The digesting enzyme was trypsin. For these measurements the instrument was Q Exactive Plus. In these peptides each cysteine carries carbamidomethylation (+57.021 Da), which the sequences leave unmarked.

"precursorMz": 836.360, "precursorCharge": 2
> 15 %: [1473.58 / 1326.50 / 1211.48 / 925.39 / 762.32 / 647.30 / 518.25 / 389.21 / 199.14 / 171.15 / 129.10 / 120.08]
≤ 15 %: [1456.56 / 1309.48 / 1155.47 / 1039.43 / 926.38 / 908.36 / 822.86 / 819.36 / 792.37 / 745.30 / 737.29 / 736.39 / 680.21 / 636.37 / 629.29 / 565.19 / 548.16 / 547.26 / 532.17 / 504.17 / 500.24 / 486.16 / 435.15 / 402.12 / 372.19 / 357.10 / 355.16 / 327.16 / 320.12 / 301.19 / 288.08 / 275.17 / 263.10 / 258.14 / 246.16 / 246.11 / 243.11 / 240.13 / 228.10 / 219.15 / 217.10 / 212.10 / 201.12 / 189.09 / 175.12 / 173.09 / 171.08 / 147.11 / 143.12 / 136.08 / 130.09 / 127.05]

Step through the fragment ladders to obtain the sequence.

Precursor m/z 836.360 at 2+ works out to 1670.705 Da neutral mass.

y-ion series, C-terminus onward, starting at 19.018 (water plus a proton):
y1 147.11: +128.09 = K
y2 275.17: +128.06 = Q
y3 389.21: +114.04 = N
y5 647.30: +258.09 = a gap consistent with E + E
y6 762.32: +115.02 = D
y7 925.39: +163.07 = Y
y8 1039.43: +114.04 = N
y10 1211.48: +172.05 = a gap that may be D + G (this step gives no order)
y11 1326.50: +115.02 = a gap consistent with D
y12 1473.58: +147.08 = F
Beyond the last y ion, up to the whole peptide (MH+): 198.13 = a gap consistent with V + V

Starting from a proton (1.007), the b series reads from the N-terminus:
b2 199.14: +198.13 = a gap consistent with V + V
b? 518.25: +319.11 = a gap, left open

From b 518.25, y 1211.48 and the neutral mass: 57.01 = G
From b 518.25, y 1039.43 and the neutral mass: 115.04 = D

The steps fix <198.13>F<115.02>GDNYD<258.09>NQK, where a mass stands for residues that they leave open.

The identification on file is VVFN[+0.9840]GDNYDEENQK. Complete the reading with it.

198.13 = VV (calculated 198.137)
115.02 = N[+0.9840] (calculated 115.027)
258.09 = EE (calculated 258.085)
Whole peptide: calculated 1670.706 Da, measured 1670.705.

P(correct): 0.99
Explained peaks: imm. F (120.08) | y1-H2O (129.10) | y1-NH3 (130.09) | imm. Y (136.08) | y1 (147.11) | a2 (171.15) | b2 (199.14) | internal-NQ (243.11) | y2-NH3 (258.14) | internal-FN[+0.9840] (263.10) | y2 (275.17) | internal-N[+0.9840]GD (288.08) | internal-FN[+0.9840]G (320.12) | y3-NH3 (372.19) | y3 (389.21) | internal-N[+0.9840]GDN (402.12) | internal-FN[+0.9840]GD (435.15) | b5-H2O (500.24) | b5 (518.25) | y5-H2O (629.29) | y5 (647.30) | y12(2+) (737.29) | y6-NH3 (745.30) | y6 (762.32) | y7-NH3 (908.36) | y7 (925.39) | y8 (1039.43) | y10 (1211.48) | y11-NH3 (1309.48) | y11 (1326.50) | y12 (1473.58)